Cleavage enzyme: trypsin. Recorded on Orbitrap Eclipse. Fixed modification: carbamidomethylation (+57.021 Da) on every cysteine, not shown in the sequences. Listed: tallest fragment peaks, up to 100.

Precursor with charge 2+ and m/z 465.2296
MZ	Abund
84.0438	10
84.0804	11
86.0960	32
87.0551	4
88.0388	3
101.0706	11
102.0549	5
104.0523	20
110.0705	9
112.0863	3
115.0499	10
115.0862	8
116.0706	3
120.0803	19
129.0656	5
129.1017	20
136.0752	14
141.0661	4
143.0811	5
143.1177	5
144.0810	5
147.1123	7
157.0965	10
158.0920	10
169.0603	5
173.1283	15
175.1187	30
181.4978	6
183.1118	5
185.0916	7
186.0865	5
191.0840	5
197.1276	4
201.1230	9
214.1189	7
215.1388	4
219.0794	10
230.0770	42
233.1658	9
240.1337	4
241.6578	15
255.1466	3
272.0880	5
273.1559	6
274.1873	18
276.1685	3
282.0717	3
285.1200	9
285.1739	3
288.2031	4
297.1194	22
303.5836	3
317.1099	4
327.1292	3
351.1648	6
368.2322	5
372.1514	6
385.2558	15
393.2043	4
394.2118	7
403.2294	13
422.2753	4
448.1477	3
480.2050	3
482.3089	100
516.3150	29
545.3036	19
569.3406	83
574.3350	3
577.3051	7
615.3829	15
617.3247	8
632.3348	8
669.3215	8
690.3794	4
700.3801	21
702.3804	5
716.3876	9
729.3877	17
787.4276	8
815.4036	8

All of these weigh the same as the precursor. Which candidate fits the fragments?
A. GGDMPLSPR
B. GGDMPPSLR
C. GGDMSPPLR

C fits best.

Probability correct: 99%
What each peak is: 175.1187 = y1, 288.2031 = y2, 385.2558 = y3, 482.3089 = y4, 241.6578 = y4(2+), 569.3406 = y5, 285.1739 = y5(2+), 700.3801 = y6, 815.4036 = y7, 115.0499 = b2, 230.0770 = b3, 448.1477 = b5, 158.0920 = y1-NH3, 368.2322 = y3-NH3, 276.1685 = y5-H2O(2+), 87.0551 = a2, 157.0965 = int. SP-CO, 185.0916 = int. SP, 191.0840 = int. MS-CO, 219.0794 = int. MS, 86.0960 = L/I immonium, 88.0388 = D immonium, 104.0523 = M immonium, 112.0863 = R-NH3 immonium